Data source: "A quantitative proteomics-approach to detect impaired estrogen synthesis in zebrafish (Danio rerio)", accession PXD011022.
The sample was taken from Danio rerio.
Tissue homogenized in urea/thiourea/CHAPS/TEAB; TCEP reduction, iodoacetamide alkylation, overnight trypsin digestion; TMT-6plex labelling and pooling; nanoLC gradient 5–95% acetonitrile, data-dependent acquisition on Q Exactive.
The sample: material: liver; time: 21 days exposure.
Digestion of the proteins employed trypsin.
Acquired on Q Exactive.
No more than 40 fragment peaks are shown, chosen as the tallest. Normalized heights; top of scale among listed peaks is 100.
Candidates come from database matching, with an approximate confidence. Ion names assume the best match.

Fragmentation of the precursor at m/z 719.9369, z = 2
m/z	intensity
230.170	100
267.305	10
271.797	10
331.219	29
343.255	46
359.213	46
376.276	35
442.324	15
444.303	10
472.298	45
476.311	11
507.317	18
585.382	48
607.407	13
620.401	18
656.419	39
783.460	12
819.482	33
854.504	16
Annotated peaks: 376.276: y1 | 507.317: y2 | 620.401: y3 | 783.460: y4 | 854.504: y5 | 359.213: b1 | 472.298: b2 | 585.382: b3 | 656.419: b4 | 819.482: b5 | 331.219: a1 | 444.303: a2 | 230.170: intact tag
Putative peptide: [TMT6plex]-ELLAYIMK[TMT6plex] (confidence 0.99)
Calculated monoisotopic mass: 1437.8671 Da
Precursor error: -5.5 ppm
Intensity explained: 81%
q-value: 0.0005
Protein match: Alanine--glyoxylate aminotransferase (agxtb, Q6PHK4)
Taxon: Danio rerio
Stretches of unproven order: none